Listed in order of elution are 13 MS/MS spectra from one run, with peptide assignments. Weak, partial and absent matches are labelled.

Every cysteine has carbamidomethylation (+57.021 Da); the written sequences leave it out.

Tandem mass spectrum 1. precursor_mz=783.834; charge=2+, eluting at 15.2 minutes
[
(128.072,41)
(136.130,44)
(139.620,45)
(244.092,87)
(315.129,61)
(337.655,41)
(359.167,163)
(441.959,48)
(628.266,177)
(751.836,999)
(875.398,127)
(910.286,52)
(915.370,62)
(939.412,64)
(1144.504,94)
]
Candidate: SRDPGDSAEMM[+15.9949]QAR, probability 30%; else SRDPGDSAEM[+15.9949]MQAR, probability 30%
Precursor neutral mass: 1565.653 Da
Annotated peaks (best match):
b3: 359.167
b6: 628.266
precursor-CH4SO++: 751.836
b9: 915.370
y8: 939.412
y11-CH4SO: 1144.504

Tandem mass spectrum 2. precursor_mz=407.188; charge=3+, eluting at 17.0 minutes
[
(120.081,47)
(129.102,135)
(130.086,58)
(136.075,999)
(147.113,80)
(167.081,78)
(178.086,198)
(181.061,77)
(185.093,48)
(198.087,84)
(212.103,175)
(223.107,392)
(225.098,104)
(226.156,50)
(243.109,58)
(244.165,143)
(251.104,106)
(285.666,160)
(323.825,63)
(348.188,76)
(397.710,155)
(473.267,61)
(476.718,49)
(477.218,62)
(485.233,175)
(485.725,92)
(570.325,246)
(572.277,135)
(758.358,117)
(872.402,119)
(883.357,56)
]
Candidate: YSPNWSHSNK, probability 99%
Matched intensity: 66% | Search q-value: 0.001 | Precursor neutral mass: 1218.542 Da
Annotated peaks:
y1-H2O: 129.102
y1-NH3: 130.086
imm(Y): 136.075
y1: 147.113
int. SP-H2O: 167.081
int. SP: 185.093
int. PN: 212.103
a2: 223.107
int. SH: 225.098
b2: 251.104
y8+++: 323.825
y3: 348.188
y8-NH3++: 476.718
y8++: 485.233
y5: 572.277
y6: 758.358
y7: 872.402

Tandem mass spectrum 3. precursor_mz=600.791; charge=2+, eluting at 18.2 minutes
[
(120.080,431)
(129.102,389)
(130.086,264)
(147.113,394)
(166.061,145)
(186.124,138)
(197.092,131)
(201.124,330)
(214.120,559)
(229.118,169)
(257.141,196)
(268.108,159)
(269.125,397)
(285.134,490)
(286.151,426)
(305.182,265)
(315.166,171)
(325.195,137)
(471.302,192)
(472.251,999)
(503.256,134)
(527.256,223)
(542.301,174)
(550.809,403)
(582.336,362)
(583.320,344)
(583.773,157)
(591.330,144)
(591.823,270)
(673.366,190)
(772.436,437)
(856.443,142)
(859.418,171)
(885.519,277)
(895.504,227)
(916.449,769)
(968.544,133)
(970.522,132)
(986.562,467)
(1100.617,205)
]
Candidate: FHGLQDQEAR, probability 90%
Matched intensity: 21% | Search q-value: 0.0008 | Precursor neutral mass: 1199.567 Da
Annotated peaks:
imm(F): 120.080
a2: 257.141
b2: 285.134
y4: 503.256
y9++: 527.256
y7: 859.418
y8: 916.449

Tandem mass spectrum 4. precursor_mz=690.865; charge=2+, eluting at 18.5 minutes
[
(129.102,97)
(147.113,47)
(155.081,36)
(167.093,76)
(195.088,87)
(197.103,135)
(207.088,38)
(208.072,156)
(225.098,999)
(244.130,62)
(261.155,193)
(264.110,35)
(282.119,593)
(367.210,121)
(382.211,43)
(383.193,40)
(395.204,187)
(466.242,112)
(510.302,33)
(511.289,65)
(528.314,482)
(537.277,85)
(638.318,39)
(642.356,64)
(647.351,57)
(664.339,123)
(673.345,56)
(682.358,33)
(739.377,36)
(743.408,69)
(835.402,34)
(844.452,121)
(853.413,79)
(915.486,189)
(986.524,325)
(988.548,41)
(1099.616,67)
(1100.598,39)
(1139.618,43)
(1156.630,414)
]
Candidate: SHGIAATTNPGLNK, probability 99%
Matched intensity: 90% | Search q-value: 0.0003 | Precursor neutral mass: 1379.715 Da
Annotated peaks:
y1-H2O: 129.102
y1: 147.113
int. PG: 155.081
int. HG-CO: 167.093
int. HG: 195.088
a2: 197.103
b2-H2O: 207.088
b2: 225.098
y2-NH3: 244.130
y2: 261.155
b3-H2O: 264.110
b3: 282.119
a4: 367.210
int. NPGL: 382.211
b4: 395.204
b5: 466.242
y5-NH3: 511.289
y5: 528.314
b6: 537.277
b7: 638.318
y6: 642.356
y13++: 647.351
precursor-NH3++: 682.358
b8: 739.377
y7: 743.408
b9-H2O: 835.402
y8: 844.452
b9: 853.413
y9: 915.486
y10: 986.524
y11: 1099.616
y12: 1156.630

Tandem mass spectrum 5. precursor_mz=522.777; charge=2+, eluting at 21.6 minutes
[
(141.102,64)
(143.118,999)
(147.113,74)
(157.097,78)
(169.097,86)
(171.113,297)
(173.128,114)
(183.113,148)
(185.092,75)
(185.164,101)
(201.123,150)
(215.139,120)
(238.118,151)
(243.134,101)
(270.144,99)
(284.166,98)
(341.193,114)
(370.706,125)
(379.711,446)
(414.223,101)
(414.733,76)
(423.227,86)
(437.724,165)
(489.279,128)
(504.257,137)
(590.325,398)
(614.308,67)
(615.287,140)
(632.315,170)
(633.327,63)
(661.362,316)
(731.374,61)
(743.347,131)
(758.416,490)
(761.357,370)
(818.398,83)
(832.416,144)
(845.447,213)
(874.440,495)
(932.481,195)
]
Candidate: GILEQYGHK, probability 99%
Matched intensity: 44% | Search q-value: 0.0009 | Precursor neutral mass: 1043.539 Da
Annotated peaks:
a2: 143.118
y1: 147.113
b2: 171.113
int. LE-CO: 215.139
int. LE: 243.134
y3: 341.193
y7++: 437.724
y4: 504.257
y5-NH3: 615.287
y5: 632.315
y6-H2O: 743.347
y6: 761.357
y7: 874.440
Likely interfering peptide: LSSPATLNSR (2+, m/z 523.29): b2 201.123, y4 489.279, y5 590.325, y6 661.362, y7 758.416, y8 845.447, y9 932.481

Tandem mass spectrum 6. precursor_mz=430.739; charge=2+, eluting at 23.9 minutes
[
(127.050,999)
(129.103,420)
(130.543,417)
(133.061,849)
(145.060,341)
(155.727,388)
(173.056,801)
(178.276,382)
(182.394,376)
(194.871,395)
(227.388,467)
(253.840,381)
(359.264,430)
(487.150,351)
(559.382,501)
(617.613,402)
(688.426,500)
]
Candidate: GDESLVIK, probability 90%
Matched intensity: 36% | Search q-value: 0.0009 | Precursor neutral mass: 859.463 Da
Annotated peaks:
y1-H2O: 129.103
a2: 145.060
b2: 173.056
y3: 359.264
y5: 559.382
y6: 688.426

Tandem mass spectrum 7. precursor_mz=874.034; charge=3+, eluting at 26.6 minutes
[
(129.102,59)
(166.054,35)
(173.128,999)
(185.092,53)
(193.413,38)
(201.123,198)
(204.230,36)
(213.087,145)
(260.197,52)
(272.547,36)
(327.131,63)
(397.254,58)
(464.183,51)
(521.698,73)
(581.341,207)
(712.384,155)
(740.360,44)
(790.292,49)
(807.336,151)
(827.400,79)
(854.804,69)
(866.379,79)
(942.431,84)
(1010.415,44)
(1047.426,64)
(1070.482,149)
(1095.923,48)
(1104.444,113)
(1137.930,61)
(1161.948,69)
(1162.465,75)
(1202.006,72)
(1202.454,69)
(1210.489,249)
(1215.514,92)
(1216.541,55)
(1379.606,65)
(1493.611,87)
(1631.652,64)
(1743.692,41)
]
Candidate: TVPDNGNYEH[+15.9949]DYEGADDMPSHIK, probability 90%; else TVPDNGNYEHDYEGADDM[+15.9949]PSHIK, probability 5%
Matched intensity: 72% | Precursor neutral mass: 2619.080 Da
Annotated peaks (best match):
y1-H2O: 129.102
a2: 173.128
int. PS: 185.092
b2: 201.123
int. PD: 213.087
y2: 260.197
int. PDN: 327.131
y3: 397.254
y5: 581.341
y6: 712.384
y14-NH3++: 807.336
y7: 827.400
y8: 942.431
y17-NH3++: 1010.415
y18++: 1047.426
y10: 1070.482
y19-NH3++: 1095.923
y19++: 1104.444
y20++: 1161.948
y21++: 1210.489

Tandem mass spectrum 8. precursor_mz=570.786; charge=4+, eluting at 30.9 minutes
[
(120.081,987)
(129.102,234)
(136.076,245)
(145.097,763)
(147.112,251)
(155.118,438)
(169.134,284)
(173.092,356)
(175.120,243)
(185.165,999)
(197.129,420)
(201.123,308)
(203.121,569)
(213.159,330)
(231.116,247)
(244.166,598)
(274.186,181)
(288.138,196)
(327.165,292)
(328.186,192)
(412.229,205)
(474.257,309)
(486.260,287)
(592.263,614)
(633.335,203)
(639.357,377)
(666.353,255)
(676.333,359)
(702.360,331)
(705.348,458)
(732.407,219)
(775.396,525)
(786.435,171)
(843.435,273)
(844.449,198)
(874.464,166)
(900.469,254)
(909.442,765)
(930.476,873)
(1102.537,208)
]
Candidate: TAQPGDHILVM[+15.9949]SNGGFGGIHQK, probability 85%
Matched intensity: 27% | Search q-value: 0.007 | Precursor neutral mass: 2279.115 Da
Annotated peaks:
imm(F): 120.081
y1-H2O: 129.102
a2: 145.097
y1: 147.112
b2: 173.092
y3: 412.229
int. PGDHIL: 633.335
y6: 639.357
y7: 786.435
y8: 843.435
y9: 900.469

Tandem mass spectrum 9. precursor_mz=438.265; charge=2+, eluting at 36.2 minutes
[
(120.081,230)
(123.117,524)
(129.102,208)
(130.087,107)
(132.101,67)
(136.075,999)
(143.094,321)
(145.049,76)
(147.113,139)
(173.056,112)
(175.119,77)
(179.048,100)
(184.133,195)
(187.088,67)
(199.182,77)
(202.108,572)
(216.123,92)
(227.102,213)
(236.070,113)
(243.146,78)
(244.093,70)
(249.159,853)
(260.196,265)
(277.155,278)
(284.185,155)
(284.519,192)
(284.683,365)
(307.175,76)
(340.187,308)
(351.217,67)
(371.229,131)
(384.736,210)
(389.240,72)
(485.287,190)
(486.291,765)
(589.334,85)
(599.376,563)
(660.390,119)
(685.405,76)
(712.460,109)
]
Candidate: YIIPELK, probability 98%
Matched intensity: 54% | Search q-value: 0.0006 | Precursor neutral mass: 874.515 Da
Annotated peaks:
y1-H2O: 129.102
y1-NH3: 130.087
imm(Y): 136.075
y1: 147.113
int. PE: 227.102
a2: 249.159
y2: 260.196
b2: 277.155
int. IPE: 340.187
y3-H2O: 371.229
y3: 389.240
y4: 486.291
y5: 599.376
y6: 712.460

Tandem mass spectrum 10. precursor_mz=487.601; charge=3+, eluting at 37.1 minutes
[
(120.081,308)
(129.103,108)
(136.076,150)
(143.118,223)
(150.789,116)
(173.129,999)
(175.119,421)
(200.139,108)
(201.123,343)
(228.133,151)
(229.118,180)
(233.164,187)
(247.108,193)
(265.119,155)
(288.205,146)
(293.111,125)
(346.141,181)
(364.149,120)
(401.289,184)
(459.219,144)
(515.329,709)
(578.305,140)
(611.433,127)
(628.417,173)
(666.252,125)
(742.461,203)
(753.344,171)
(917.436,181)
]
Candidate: EYAVQQNINILR, probability 99%
Matched intensity: 44% | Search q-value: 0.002 | Precursor neutral mass: 1459.781 Da
Annotated peaks:
imm(Y): 136.076
y1: 175.119
int. VQ-CO: 200.139
int. VQ: 228.133
a2: 265.119
y2: 288.205
b2: 293.111
b3-H2O: 346.141
b3: 364.149
y3: 401.289
y4: 515.329
y5: 628.417
y6: 742.461

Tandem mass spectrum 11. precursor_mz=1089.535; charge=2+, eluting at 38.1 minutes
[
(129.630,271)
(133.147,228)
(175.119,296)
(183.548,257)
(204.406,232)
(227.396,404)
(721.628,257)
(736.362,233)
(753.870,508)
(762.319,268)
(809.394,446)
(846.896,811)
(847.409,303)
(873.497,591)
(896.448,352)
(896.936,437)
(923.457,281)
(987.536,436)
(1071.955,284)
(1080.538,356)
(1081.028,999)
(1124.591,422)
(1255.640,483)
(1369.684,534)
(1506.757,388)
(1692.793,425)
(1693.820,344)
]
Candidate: WSLVGEHNMHNGLMAIAAAR, probability 90%
Matched intensity: 65% | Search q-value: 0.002 | Precursor neutral mass: 2177.055 Da
Annotated peaks:
y1: 175.119
y14++: 753.870
b7: 809.394
y16++: 846.896
y9: 873.497
y17++: 896.448
y10: 987.536
precursor-H2O++: 1080.538
precursor-NH3++: 1081.028
y11: 1124.591
y12: 1255.640
y13: 1369.684
y14: 1506.757
y16: 1692.793

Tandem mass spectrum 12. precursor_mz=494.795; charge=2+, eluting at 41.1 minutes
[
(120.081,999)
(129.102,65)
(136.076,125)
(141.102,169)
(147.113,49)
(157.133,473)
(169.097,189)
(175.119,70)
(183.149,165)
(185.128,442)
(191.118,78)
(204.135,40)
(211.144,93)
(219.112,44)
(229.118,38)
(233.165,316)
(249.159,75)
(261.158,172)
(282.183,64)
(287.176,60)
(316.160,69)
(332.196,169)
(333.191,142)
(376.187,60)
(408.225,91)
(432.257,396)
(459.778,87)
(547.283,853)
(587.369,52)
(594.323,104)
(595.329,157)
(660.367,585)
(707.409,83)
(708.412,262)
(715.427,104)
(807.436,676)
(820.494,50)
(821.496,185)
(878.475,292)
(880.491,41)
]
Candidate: APLLSVFGGK, probability 99%
Matched intensity: 25% | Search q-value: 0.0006 | Precursor neutral mass: 987.575 Da
Annotated peaks:
imm(F): 120.081
y1-H2O: 129.102
a2: 141.102
y1: 147.113
b2: 169.097
y2: 204.135
y3: 261.158
b3: 282.183
y4: 408.225
y6: 594.323
y7: 707.409
y8: 820.494

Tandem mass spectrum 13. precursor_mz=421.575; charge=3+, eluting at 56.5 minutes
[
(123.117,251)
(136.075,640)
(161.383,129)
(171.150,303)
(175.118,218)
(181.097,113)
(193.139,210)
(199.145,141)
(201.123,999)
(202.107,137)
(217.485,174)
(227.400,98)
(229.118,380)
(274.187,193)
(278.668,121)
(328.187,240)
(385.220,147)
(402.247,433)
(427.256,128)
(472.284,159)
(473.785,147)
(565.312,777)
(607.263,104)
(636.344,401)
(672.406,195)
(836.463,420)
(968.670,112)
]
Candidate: DLVVSLAYQVR, probability 99%
Matched intensity: 74% | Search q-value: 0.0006 | Precursor neutral mass: 1261.703 Da
Annotated peaks:
imm(Y): 136.075
int. VV-CO: 171.150
y1: 175.118
int. VV: 199.145
a2: 201.123
b2: 229.118
y2: 274.187
b3: 328.187
y3-NH3: 385.220
y3: 402.247
b4: 427.256
y4: 565.312
y5: 636.344
y7: 836.463

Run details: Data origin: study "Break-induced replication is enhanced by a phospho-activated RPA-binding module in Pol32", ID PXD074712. Species in the dataset: Escherichia coli and Saccharomyces cerevisiae. Recorded for this sample: material: recombinant Trx-Pol32 RBM (aa 248-264) fusion protein expressed in E. coli; treatment: in vitro kinase reaction with TAP-tagged Cdc7. The protease here was trypsin. For these measurements the instrument was Orbitrap Exploris 480 and fragmentation was done by HCD.